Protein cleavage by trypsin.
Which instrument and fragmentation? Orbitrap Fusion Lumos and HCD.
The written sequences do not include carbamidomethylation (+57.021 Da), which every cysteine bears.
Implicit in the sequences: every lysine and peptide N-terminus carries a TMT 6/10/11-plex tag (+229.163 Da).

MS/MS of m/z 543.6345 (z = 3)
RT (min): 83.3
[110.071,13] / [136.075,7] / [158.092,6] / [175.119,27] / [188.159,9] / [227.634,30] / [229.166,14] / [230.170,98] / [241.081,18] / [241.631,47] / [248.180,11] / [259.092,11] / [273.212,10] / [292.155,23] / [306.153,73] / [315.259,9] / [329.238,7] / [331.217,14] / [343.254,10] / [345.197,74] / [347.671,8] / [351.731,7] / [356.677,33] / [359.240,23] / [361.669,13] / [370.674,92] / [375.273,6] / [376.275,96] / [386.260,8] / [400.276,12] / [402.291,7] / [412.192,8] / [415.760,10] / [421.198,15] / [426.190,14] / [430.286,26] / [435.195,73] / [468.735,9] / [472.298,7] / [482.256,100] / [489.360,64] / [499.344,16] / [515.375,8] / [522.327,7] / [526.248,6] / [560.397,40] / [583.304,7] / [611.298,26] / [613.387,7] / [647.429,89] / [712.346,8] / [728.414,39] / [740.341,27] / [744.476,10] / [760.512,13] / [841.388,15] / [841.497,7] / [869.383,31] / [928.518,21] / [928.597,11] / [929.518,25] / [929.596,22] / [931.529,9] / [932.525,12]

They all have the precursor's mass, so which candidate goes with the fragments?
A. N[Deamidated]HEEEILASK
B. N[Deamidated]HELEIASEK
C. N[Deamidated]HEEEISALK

The answer is C.

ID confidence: 99%
Peak labels: 110.071: imm(H), 230.170: intact tag, 241.081: internal EE-H2O, 241.631: b2++, 259.092: internal EE, 306.153: b3++, 345.197: b1, 361.669: b4-H2O++, 370.674: b4++, 376.275: y1, 426.190: b5-H2O++, 435.195: b5++, 482.256: b2, 489.360: y2, 526.248: b7-H2O++, 560.397: y3, 583.304: a3, 611.298: b3, 647.429: y4, 712.346: a4, 740.341: b4, 760.512: y5, 841.388: a5, 869.383: b5